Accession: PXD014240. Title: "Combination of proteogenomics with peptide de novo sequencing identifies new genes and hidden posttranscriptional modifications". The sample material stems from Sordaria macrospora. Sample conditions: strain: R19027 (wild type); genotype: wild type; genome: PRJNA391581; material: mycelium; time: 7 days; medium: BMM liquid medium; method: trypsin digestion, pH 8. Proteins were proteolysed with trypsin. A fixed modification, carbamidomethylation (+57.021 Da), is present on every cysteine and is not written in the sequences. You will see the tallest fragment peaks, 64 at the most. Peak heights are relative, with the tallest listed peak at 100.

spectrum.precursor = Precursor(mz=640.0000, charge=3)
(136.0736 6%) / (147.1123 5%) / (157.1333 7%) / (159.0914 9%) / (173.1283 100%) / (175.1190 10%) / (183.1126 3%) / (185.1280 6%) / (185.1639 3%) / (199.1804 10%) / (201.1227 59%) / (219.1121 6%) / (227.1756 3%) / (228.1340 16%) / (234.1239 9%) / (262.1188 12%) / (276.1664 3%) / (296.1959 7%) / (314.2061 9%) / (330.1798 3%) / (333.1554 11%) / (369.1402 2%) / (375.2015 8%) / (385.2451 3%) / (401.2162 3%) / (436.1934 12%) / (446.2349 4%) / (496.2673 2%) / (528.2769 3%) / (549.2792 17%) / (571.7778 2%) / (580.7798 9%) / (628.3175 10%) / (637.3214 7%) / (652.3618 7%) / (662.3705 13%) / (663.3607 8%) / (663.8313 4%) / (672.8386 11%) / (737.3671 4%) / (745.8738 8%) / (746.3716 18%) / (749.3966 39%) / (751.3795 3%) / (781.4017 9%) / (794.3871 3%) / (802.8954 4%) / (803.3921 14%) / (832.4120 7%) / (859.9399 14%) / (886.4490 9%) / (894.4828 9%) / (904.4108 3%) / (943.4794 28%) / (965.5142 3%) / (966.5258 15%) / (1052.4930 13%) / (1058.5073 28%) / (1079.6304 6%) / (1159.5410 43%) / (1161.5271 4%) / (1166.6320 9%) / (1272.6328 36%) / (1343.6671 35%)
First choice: SLLNFALTDGHSIICTR - 0.99
PTMs: only the fixed ones
Monoisotopic mass: 1916.9778 Da
Error: +0.2 ppm
Bonds covered: 15 of 16
Protein match: Glutamine amidotransferase type-2 domain-containing protein (SMACR_03956, A0A8S9A494)
Location: 214-230
Neutral mass: 1916.978 Da
Labelled peaks: 157.1333 = internal AL-CO, 173.1283 = a2+, 175.1190 = y1+, 183.1126 = b2-H2O+, 185.1280 = internal AL, 199.1804 = internal LL-CO, 201.1227 = b2+, 219.1121 = internal FA, 227.1756 = internal LL, 228.1340 = internal LN, 234.1239 = internal NF-CO, 262.1188 = internal NF, 276.1664 = y2+, 296.1959 = b3-H2O+, 314.2061 = b3+, 333.1554 = internal NFA, 375.2015 = y6++, 436.1934 = y3+, 549.2792 = y4+, 662.3705 = y5+, 663.8313 = y12-NH3++, 737.3671 = y13-NH3++, 745.8738 = y13++, 749.3966 = y6+, 794.3871 = y14-NH3++, 802.8954 = y14++, 886.4490 = y7+, 943.4794 = y8+, 1058.5073 = y9+, 1159.5410 = y10+, 1272.6328 = y11+, 1343.6671 = y12+